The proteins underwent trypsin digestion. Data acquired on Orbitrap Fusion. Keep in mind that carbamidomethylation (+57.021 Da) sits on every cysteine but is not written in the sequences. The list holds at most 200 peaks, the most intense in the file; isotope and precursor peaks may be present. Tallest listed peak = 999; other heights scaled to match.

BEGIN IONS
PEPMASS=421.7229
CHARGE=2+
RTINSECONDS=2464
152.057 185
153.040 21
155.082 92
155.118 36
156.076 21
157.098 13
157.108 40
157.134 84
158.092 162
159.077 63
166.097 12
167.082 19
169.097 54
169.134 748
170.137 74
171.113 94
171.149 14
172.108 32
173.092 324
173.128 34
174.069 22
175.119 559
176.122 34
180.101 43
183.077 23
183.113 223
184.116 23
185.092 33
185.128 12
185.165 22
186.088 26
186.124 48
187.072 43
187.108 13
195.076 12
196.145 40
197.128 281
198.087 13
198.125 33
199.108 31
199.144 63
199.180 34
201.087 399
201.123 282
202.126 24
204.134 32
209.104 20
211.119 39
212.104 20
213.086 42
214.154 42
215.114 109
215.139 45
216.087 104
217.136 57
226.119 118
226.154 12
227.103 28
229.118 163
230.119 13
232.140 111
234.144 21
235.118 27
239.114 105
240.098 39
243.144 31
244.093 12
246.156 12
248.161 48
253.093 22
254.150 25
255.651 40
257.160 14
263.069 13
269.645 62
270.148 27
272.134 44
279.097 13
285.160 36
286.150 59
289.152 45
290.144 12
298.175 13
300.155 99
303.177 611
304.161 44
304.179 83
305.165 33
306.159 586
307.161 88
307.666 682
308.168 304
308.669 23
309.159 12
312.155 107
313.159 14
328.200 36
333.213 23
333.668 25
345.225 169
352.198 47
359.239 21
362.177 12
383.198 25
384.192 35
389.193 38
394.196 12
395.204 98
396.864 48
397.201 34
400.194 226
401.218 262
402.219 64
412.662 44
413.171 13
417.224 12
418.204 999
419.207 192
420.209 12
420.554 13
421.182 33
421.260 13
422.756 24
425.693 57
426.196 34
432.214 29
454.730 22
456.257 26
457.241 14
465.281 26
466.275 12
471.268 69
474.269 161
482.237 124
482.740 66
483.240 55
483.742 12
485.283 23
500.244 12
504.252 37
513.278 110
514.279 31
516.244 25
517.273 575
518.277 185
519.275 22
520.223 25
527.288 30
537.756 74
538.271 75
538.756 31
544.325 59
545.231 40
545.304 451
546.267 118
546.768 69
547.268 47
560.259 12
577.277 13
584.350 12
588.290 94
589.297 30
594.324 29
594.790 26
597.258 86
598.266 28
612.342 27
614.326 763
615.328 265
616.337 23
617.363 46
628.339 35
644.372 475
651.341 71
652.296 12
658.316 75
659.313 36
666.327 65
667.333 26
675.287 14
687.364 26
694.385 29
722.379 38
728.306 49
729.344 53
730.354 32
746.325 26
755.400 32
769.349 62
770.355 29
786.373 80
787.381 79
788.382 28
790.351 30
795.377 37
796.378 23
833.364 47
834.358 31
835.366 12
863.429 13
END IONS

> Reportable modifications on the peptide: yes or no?
No modifications to list.

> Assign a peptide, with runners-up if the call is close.
LDPVDAGR
Chance of being right: 99%

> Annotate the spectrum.
175.119,y1 +R
232.140,y2 +G
303.177,y3 +A
418.204,y4 +D
517.273,y5 +V
614.326,y6 +P
307.666,y6 2+
229.118,b2 +LD
157.108,y1-H2O
158.092,y1-NH3
215.114,y2-NH3
286.150,y3-NH3
400.194,y4-H2O
500.244,y5-NH3
201.123,a2
298.175,a3
244.093,int. DAG
312.155,int. DPV
176.122,y1 iso1
202.126,a2 iso1
230.119,b2 iso1
304.179,y3 iso1
308.168,y6 2+ iso1
308.669,y6 2+ iso2
313.159,int. DPV iso1
419.207,y4 iso1
420.209,y4 iso2
518.277,y5 iso1
615.328,y6 iso1

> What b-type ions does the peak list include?
b2.

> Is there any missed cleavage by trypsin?
No.